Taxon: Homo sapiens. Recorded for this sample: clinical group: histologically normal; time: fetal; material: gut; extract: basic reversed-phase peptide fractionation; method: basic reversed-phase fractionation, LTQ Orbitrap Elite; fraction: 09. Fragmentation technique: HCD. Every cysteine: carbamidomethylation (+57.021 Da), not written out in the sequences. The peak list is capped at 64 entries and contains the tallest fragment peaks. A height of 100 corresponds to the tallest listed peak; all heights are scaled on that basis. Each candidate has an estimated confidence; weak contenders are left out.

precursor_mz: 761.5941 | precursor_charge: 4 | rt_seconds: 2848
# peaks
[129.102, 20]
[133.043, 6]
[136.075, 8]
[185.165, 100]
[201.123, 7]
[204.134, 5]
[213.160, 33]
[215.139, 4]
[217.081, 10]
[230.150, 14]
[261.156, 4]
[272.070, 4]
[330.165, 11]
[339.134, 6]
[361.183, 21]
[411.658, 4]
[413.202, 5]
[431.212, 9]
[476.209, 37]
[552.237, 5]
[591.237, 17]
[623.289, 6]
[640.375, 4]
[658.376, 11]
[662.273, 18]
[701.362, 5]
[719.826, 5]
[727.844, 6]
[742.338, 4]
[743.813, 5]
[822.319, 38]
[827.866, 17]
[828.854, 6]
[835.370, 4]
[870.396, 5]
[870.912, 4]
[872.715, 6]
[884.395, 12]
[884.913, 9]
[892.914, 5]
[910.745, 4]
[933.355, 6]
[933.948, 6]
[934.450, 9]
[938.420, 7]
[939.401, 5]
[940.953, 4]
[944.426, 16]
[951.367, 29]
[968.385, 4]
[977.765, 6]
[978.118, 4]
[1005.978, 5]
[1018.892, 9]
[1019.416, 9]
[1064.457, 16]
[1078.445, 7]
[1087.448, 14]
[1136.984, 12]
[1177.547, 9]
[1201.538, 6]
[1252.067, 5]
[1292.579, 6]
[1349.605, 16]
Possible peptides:
1) LVTDLTKVHTECCHGDLLECADDRAD (0.90)
Mods: only the fixed ones; Molecular formula: C123H199N37O47S3; Calculated mass: 3042.3481 Da; Precursor mass error: -0.3 ppm; Bond coverage: 8 of 25; From protein: Albumin (ALB, P02768); Organism: Homo sapiens; Neutral mass: 3042.347 Da; Residues whose order the peaks leave open: L1-V2, T3-H9, T10-C13, H14-E19, R24-D26
Identified fragments:
m/z 185.165: a2+
m/z 476.209: y4+
m/z 213.160: b2+
m/z 361.183: y3+
m/z 662.273: y6+
m/z 591.237: y5+
m/z 230.150: TK internal
m/z 330.165: TDL internal
m/z 217.081: TD internal
m/z 1018.892: y17++
m/z 431.212: TDLT internal
m/z 201.123: VT internal
m/z 133.043: C(cam) immonium
m/z 743.813: y13++
m/z 411.658: y7++
m/z 215.139: LT internal